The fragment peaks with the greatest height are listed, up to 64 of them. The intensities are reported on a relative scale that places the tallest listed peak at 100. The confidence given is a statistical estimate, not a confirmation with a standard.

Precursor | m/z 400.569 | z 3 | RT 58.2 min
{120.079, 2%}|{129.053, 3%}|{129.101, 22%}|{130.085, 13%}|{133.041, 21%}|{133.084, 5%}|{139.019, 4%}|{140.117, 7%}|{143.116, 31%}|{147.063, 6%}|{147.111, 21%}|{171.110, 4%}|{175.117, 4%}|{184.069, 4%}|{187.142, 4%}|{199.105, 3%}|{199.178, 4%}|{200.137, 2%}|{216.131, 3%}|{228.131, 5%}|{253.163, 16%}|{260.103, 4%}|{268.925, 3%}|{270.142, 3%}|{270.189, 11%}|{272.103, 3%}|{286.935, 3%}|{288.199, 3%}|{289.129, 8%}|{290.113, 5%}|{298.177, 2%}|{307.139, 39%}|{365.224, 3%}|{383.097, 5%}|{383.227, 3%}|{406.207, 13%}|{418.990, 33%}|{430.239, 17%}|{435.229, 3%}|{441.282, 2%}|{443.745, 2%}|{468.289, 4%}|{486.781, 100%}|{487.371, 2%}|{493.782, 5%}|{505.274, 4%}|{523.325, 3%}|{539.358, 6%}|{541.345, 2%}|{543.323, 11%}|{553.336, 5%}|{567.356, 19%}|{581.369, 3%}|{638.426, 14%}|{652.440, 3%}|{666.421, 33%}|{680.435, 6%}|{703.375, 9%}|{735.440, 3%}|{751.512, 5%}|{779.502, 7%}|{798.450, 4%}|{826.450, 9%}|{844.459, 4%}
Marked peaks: 147.111: y_1 +K | 307.139: y_2 +C[+57.0215] | 406.207: y_3 +V | 505.274: y_4 +V | 703.375: y_6 +PT | 430.239: y_7 2+ +R | 486.781: y_8 2+ +I | 543.323: y_9 2+ +I | 228.131: b_3 +GGI | 129.101: y_1-H2O | 130.085: y_1-NH3 | 289.129: y_2-H2O | 290.113: y_2-NH3 | 200.137: a_3 | 468.289: internal IRPT | 133.041: immonium C(cam)
Putative peptide: GGIIRPTVVC[+57.0215]K
Match confidence: firm, 99%
Share of listed intensity explained: 49%; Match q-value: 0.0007; Order taken from the database: P6-T7

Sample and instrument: Experimental condition: organism: Nicotiana benthamiana. The digesting enzyme was trypsin. The instrument in this experiment was Orbitrap Exploris 480; ions were fragmented by HCD.